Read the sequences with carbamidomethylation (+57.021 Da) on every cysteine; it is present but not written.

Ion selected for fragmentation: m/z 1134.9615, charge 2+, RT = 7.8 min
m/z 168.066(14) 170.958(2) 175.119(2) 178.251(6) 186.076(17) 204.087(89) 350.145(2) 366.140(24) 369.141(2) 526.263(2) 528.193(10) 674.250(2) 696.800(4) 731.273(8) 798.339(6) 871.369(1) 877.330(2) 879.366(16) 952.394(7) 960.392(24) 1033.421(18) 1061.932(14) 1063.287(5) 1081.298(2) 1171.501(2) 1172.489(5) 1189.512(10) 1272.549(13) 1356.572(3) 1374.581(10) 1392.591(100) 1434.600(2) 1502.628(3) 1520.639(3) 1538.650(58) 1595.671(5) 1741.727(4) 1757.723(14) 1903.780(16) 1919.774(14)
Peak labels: nothing assigned
Best candidate: unassigned
Measured neutral mass: 2267.908 Da

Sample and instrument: The sample originates from Homo sapiens. For digestion, trypsin was used. The instrument in this experiment was Orbitrap Fusion Lumos; ions were fragmented by HCD.